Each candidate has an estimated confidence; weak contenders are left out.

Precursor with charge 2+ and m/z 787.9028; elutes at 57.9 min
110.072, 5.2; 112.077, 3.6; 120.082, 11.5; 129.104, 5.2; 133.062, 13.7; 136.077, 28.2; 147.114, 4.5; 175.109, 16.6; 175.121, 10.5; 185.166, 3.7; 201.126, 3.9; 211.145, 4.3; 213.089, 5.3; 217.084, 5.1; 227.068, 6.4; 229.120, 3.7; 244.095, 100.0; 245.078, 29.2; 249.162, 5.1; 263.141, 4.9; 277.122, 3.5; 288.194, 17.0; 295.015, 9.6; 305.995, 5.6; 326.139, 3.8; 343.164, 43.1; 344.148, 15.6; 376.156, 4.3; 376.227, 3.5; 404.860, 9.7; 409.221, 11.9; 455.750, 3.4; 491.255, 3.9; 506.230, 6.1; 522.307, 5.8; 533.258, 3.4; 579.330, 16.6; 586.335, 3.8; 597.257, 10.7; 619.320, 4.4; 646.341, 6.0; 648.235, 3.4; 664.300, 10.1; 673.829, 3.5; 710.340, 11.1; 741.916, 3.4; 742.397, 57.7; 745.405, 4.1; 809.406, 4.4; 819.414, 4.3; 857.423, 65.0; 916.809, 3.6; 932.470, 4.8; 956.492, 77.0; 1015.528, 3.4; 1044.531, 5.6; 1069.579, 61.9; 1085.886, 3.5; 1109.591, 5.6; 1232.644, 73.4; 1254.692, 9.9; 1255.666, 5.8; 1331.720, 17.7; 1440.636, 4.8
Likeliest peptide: DQVYLVDYGLAYR
Confidence in the match: very strong, 99%
Mods: none | Molecular formula: C73H107N17O22 | Error: +8.5 ppm | Matched intensity: 66% | Protein: Serine/threonine-protein kinase VRK1 (VRK1, Q99986) | Position in protein: 191-203 | Protein's organism: Homo sapiens
Assigned peaks:
244.095 b(2)
956.492 y(8)
1232.644 y(10)
857.423 y(7)
1069.579 y(9)
742.397 y(6)
343.164 b(3)
136.077 imm. Y
1331.720 y(11)
579.330 y(5)
409.221 y(3)
175.121 y(1)
227.068 b(2)-NH3
506.230 b(4)
522.307 y(4)
263.141 int VY
619.320 b(5)
491.255 int YLVD
326.139 b(3)-NH3
376.227 int VYL

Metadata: The sample originates from Homo sapiens. Frag. method: HCD.